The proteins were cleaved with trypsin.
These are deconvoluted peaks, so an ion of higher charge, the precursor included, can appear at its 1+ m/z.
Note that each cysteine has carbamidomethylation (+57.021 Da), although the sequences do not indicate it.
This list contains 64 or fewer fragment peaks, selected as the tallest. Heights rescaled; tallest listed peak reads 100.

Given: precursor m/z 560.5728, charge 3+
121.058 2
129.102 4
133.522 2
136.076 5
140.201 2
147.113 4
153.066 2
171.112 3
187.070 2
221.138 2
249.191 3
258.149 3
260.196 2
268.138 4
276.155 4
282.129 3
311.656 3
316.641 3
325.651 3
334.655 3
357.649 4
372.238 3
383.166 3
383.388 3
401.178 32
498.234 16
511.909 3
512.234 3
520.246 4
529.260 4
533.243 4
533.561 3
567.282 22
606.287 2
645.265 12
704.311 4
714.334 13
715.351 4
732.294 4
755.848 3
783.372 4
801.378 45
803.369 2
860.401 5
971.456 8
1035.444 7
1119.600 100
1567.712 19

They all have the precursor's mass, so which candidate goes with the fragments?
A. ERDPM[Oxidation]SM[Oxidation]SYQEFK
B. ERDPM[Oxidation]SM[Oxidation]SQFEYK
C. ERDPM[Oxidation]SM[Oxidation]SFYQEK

Chosen: C (ERDPM[Oxidation]SM[Oxidation]SFYQEK).

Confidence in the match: 99%
Fragment assignments:
mz,ion
147.113,y1
276.155,y2
567.282,y4
714.334,y5
801.378,y6
1035.444,y8
401.178,b3
498.234,b4
645.265,b5
732.294,b6
129.102,y1-H2O
258.149,y2-H2O
783.372,y6-H2O
268.138,b2-H2O
383.166,b3-H2O
357.649,b6-H2O²⁺
136.076,imm Y